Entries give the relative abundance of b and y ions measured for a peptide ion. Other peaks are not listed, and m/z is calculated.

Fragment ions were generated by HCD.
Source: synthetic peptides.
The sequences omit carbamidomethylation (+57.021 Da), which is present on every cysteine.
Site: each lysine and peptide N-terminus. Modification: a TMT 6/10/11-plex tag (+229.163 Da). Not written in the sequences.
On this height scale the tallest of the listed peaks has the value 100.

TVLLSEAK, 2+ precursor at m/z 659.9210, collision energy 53
331.218 <100> [b1]
376.276 <12> [y1]
430.286 <48> [b2]
447.313 <9> [y2]
543.370 <19> [b3]
576.355 <2> [y3]
656.454 <4> [b4]
663.387 <3> [y4]
743.486 <1> [b5]
776.472 <1> [y5]

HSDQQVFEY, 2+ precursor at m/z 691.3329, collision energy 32
182.081 <4> [y1]
311.124 <2> [y2]
349.177 <16> [b4^2]
367.229 <5> [b1]
413.206 <100> [b5^2]
458.192 <2> [y3]
462.740 <24> [b6^2]
536.275 <1> [b7^2]
569.288 <16> [b3]
697.347 <19> [b4]
825.405 <32> [b5]
924.474 <18> [b6]
1071.542 <5> [b7]
1200.585 <1> [b8]

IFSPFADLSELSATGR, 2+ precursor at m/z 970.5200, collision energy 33
175.119 <10> [y1]
232.140 <5> [y2]
333.188 <5> [y3]
343.254 <100> [b1]
404.225 <5> [y4]
490.323 <61> [b2]
491.257 <7> [y5]
577.355 <66> [b3]
604.341 <24> [y6]
682.346 <2> [y13^2]
733.384 <2> [y7]
820.416 <7> [y8]
821.476 <7> [b5]
892.513 <7> [b6]
933.500 <46> [y9]
1007.540 <29> [b7]
1048.527 <7> [y10]
1119.564 <7> [y11]
1120.624 <7> [b8]
1266.632 <2> [y12]
1336.699 <5> [b10]
1363.685 <24> [y13]
1450.717 <12> [y14]
1597.786 <15> [y15]

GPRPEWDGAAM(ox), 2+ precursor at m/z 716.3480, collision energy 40
166.053 <34> [y1]
237.090 <15> [y2]
287.192 <9> [b1]
383.724 <25> [b5^2]
476.764 <5> [b6^2]
534.277 <100> [b7^2]
540.346 <7> [b3]
562.788 <44> [b8^2]
598.307 <44> [b9^2]
633.825 <18> [b10^2]
766.441 <7> [b5]
952.520 <3> [b6]
1067.547 <20> [b7]
1124.569 <14> [b8]
1195.606 <11> [b9]
1266.643 <2> [b10]

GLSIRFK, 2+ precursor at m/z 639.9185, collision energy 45
287.192 <69> [b1]
376.276 <60> [y1]
378.750 <6> [b5^2]
396.768 <3> [y4^2]
400.276 <55> [b2]
440.284 <3> [y5^2]
487.308 <100> [b3]
523.344 <61> [y2]
600.392 <43> [b4]
679.445 <7> [y3]
756.493 <19> [b5]
879.561 <9> [y5]
903.561 <10> [b6]

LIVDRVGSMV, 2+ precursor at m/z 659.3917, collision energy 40
118.086 <4> [y1]
249.127 <22> [y2]
336.159 <2> [y3]
343.254 <100> [b1]
393.180 <3> [y4]
413.771 <36> [b5^2]
456.338 <69> [b2]
491.816 <7> [b7^2]
492.249 <3> [y5]
535.332 <14> [b8^2]
555.407 <48> [b3]
600.852 <11> [b9^2]
648.350 <89> [y6]
670.434 <56> [b4]
763.377 <16> [y7]
862.445 <24> [y8]
975.529 <43> [y9]
1069.657 <2> [b8]

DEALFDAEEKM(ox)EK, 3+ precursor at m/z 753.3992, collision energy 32
345.197 <100> [b1]
376.276 <69> [y1]
474.240 <60> [b2]
505.318 <55> [y2]
545.277 <38> [b3]
569.831 <25> [y5^2]
634.352 <8> [y6^2]
652.354 <10> [y3]
658.361 <51> [b4]
669.871 <95> [y7^2]
800.918 <8> [y9^2]
803.922 <21> [b10^2]
805.429 <18> [b5]
857.460 <7> [y10^2]
877.440 <4> [b11^2]
892.979 <4> [y11^2]
920.456 <88> [b6]
941.961 <12> [b12^2]
957.500 <7> [y12^2]
991.493 <5> [b7]
1120.536 <12> [b8]
1249.579 <5> [b9]

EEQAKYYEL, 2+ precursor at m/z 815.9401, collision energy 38
261.145 <2> [y2]
359.213 <72> [b1]
488.255 <69> [b2]
522.808 <100> [b5^2]
604.340 <97> [b6^2]
616.314 <68> [b3]
685.871 <77> [b7^2]
687.351 <50> [b4]
750.393 <81> [b8^2]
944.529 <23> [y5]
1015.566 <18> [y6]
1044.609 <6> [b5]
1143.625 <13> [y7]
1272.667 <18> [y8]

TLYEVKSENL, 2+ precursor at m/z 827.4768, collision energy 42
132.102 <2> [y1]
246.145 <3> [y2]
331.218 <92> [b1]
444.302 <65> [b2]
596.871 <17> [b6^2]
607.365 <44> [b3]
640.387 <10> [b7^2]
704.908 <10> [b8^2]
736.408 <100> [b4]
761.930 <8> [b9^2]
819.477 <29> [y5]
835.476 <32> [b5]
918.546 <16> [y6]
1047.588 <9> [y7]
1210.652 <11> [y8]
1323.736 <6> [y9]

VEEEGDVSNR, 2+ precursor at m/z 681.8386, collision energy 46
175.119 <72> [y1]
289.162 <12> [y2]
329.239 <39> [b1]
376.194 <15> [y3]
458.281 <35> [b2]
475.262 <100> [y4]
587.324 <37> [b3]
590.289 <4> [y5]
647.311 <19> [y6]
716.366 <16> [b4]
773.388 <14> [b5]
776.353 <11> [y7]
888.415 <80> [b6]
905.396 <9> [y8]
987.483 <3> [b7]
1034.438 <7> [y9]
1074.515 <1> [b8]